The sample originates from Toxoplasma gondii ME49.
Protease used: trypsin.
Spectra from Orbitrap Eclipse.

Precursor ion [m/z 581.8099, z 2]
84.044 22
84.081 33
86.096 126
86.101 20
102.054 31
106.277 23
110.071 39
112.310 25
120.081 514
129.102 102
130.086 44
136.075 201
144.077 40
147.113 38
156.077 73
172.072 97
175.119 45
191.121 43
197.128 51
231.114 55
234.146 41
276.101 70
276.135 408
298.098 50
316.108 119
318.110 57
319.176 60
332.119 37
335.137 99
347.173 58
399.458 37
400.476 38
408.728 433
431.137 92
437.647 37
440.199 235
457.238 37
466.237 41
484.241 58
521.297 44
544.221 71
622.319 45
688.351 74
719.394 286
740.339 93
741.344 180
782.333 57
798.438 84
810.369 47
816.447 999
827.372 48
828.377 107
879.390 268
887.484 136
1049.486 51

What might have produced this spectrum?
GAFAPPTSTVSK
Conf.: near certain
Alternative assignments: none in contention

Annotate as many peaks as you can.
immonium K-NH3 84.08 | immonium F 120.08 | y1-H2O 129.10 | y1-NH3 130.09 | y1 147.11 | y2 234.15 | b3 276.14 | a4 319.18 | b4 347.17 | y8++ 408.73 | int(PPTST) 484.24 | y5 521.30 | y7 719.39 | y8-H2O 798.44 | y8 816.45 | y9 887.48

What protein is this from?
Uncharacterized protein (TGME49_224700, S8F0H4), residues 525 to 536.

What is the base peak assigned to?
m/z 816.447 represents y8, namely the last 8 residues (PPTSTVSK), charge 1+.

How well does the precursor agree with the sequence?
Against the calculated m/z of 581.8088, the error is +1.9 ppm.